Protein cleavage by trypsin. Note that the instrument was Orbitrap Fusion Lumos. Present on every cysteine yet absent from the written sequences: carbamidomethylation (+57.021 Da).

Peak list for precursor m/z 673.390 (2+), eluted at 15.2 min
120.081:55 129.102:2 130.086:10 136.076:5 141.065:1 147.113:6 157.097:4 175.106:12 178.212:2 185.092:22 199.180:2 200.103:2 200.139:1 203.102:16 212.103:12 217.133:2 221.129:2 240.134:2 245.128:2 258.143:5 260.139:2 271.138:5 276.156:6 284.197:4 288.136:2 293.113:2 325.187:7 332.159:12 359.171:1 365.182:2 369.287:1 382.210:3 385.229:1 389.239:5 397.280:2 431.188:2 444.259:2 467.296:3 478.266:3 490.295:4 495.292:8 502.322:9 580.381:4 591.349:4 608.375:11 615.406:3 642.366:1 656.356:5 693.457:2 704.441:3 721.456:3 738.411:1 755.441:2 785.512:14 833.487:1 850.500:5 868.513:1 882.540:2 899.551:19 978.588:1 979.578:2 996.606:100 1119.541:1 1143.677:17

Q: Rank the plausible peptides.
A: TTFPNLGLLLEK
Confidence: near certain
Other possibilities: none in contention

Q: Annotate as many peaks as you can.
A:
120.081 immonium F
129.102 y1-H2O+
130.086 y1-NH3+
147.113 y1+
175.106 a2+
185.092 b2-H2O+
203.102 b2+
212.103 int. PN
217.133 int. FP-CO
245.128 int. FP
258.143 y2-H2O+
276.156 y2+
284.197 int. LGL
325.187 int. PNL
332.159 b3-H2O+
359.171 int. FPN
382.210 int. PNLG
389.239 y3+
397.280 int. LGLL
490.295 y9-NH3++
495.292 int. PNLGL
502.322 y4+
608.375 int. PNLGLL
615.406 y5+
785.512 y7+
899.551 y8+
978.588 y9-H2O+
979.578 y9-NH3+
996.606 y9+
1143.677 y10+

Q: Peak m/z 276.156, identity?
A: That peak, m/z 276.156, is y2+: the last 2 residues (EK), charge 1+.

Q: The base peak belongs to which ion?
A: For m/z 996.606, the assignment is y9+: the last 9 residues (PNLGLLLEK), charge 1+.

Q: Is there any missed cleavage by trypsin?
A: No missed cleavages.

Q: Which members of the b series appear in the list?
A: b2.